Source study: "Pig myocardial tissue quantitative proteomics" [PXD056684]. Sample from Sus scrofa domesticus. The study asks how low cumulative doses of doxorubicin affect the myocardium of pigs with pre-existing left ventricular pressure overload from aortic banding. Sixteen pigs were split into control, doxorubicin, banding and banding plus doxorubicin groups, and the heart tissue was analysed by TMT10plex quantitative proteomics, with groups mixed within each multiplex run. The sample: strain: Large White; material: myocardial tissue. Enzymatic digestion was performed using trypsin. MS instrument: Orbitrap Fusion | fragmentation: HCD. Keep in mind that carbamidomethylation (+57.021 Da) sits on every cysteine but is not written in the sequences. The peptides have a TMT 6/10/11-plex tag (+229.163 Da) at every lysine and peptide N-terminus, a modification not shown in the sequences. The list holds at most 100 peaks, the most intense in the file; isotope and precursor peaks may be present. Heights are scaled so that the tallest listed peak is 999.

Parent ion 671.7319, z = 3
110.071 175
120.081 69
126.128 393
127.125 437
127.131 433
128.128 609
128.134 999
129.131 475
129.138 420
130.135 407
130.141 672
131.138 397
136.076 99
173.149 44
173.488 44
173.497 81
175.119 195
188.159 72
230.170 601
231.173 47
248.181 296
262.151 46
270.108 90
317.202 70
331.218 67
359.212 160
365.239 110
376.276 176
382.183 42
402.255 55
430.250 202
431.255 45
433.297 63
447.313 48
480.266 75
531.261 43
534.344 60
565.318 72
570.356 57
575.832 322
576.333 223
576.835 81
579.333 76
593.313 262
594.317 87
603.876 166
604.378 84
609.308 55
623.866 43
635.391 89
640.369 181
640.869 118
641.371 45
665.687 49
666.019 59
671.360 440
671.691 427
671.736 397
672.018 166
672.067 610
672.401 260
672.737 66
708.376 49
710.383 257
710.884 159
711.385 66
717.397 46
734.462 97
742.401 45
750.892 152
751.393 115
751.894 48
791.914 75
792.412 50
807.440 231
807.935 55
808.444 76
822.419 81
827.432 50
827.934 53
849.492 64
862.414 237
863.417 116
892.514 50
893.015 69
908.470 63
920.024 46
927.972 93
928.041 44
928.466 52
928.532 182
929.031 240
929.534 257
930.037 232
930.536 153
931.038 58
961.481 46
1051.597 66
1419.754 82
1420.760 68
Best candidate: SYVLDKDVTSAK (near certain, 99%)
Calculated monoisotopic mass: 2012.1762 Da; Error: -1.2 ppm; Matched intensity: 54%
Fragment matches:
126.128	reporter ion
127.125	reporter ion
127.131	reporter ion
128.128	reporter ion
128.134	reporter ion
129.131	reporter ion
129.138	reporter ion
130.135	reporter ion
130.141	reporter ion
131.138	reporter ion
136.076	Y immonium
230.170	cleaved tag
231.173	cleaved tag+i
317.202	b1
376.276	y1
447.313	y2
480.266	b2
534.344	y3
579.333	b3
603.876	y7^2
604.378	y7^2+i
635.391	y4
640.369	b7^2
640.869	b7^2+i
641.371	b7^2+2i
671.736	prec^3
672.067	prec^3+i
672.401	prec^3+2i
672.737	prec^3+3i
734.462	y5
807.440	b5
808.444	b5+i
849.492	y6